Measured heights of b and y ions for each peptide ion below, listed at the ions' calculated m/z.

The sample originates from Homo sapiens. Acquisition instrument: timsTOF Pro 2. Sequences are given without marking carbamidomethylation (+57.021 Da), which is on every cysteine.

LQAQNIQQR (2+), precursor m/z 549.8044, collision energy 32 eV
(242.150 | 54) "b2"
(303.178 | 13) "y2"
(313.187 | 28) "b3"
(431.236 | 24) "y3"
(441.246 | 27) "b4"
(544.320 | 22) "y4"
(555.289 | 18) "b5"
(658.363 | 49) "y5"
(786.422 | 45) "y6"
(796.431 | 21) "b7"
(857.459 | 100) "y7"
(924.490 | 11) "b8"
(985.517 | 5) "y8"

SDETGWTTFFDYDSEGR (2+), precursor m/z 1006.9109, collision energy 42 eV
(433.157 | 100) "b4"
(490.178 | 79) "b5"
(676.257 | 85) "b6"
(841.332 | 73) "y7"
(878.353 | 96) "b8"
(988.401 | 82) "y8"
(1025.421 | 98) "b9"
(1135.469 | 90) "y9"
(1337.564 | 41) "y11"

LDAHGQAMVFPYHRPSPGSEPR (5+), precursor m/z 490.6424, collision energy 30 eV
(272.172 | 41) "y2"
(401.214 | 19) "y3"
(412.690 | 48) "b8++"
(488.246 | 27) "y4"
(491.757 | 63) "y9++"
(494.236 | 39) "b5"
(545.268 | 39) "y5"
(560.286 | 62) "y10++"
(641.818 | 52) "y11++"
(642.321 | 100) "y6"
(690.344 | 48) "y12++"
(693.331 | 71) "b7"
(729.353 | 28) "y7"
(734.346 | 3) "b13++"
(763.879 | 37) "y13++"
(813.413 | 48) "y14++"
(824.372 | 41) "b8"
(826.405 | 34) "y8"
(923.440 | 39) "b9"